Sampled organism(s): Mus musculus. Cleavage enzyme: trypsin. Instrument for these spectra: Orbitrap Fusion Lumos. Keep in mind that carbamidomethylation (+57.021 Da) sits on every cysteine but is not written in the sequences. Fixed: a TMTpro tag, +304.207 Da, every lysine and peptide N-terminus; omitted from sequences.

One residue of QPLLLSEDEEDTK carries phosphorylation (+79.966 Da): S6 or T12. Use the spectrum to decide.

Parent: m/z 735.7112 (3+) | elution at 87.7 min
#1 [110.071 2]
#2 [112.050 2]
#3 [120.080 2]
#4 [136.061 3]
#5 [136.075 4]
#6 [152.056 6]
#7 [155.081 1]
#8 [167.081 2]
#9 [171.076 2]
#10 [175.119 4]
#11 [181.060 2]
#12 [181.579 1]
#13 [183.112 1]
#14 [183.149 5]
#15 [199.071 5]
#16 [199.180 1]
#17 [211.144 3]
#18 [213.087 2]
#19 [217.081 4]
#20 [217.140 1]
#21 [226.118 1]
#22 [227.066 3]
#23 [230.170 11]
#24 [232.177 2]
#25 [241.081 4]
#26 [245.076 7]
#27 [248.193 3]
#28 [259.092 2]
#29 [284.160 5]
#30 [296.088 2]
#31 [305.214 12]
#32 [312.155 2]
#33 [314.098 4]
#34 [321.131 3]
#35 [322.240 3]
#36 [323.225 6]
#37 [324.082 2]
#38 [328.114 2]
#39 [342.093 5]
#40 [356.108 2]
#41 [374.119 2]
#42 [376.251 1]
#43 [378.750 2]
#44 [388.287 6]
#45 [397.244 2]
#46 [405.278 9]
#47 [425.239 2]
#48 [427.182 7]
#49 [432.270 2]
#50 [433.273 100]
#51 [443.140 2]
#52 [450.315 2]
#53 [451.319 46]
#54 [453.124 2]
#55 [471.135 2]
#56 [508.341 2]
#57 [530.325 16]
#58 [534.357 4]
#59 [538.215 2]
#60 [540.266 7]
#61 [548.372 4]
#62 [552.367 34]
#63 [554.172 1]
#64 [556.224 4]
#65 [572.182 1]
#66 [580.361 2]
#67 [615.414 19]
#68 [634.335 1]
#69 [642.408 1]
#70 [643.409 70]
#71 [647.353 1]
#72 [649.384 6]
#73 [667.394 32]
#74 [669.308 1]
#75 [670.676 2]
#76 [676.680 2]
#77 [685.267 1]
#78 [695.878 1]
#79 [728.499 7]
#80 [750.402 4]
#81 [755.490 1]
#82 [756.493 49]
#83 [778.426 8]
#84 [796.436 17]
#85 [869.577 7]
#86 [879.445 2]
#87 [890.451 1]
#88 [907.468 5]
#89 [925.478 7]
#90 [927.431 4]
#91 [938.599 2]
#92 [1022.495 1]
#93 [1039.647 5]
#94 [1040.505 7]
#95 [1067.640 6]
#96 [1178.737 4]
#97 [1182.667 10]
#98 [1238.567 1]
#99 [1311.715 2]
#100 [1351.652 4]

A modification at S6 accounts for y2 at 552.367, y3 at 667.394 and y4 at 796.436, whereas one at T12 does not. The peptide is QPLLLS[Phospho]EDEEDTK, with the modification on S6.

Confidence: confident, 99%
Annotated peaks: 451.32 = y1; 552.37 = y2; 667.39 = y3; 796.44 = y4; 925.48 = y5; 1040.51 = y6; 433.27 = b1; 530.33 = b2; 643.41 = b3; 756.49 = b4; 869.58 = b5; 534.36 = y2-H2O; 649.38 = y3-H2O; 778.43 = y4-H2O; 907.47 = y5-H2O; 1022.50 = y6-H2O; 1238.57 = y8-H3PO4; 1351.65 = y9-H3PO4; 938.60 = b6-H3PO4; 1067.64 = b7-H3PO4; 1182.67 = b8-H3PO4; 1311.72 = b9-H3PO4; 405.28 = a1; 615.41 = a3; 728.50 = a4; 183.15 = int(PL-CO); 199.07 = int(DT-H2O); 211.14 = int(PL); 217.08 = int(DT); 227.07 = int(ED-H2O); 241.08 = int(EE-H2O); 245.08 = int(ED); 259.09 = int(EE); 356.11 = int(EDE-H2O); 374.12 = int(EDE); 305.21 = intact tag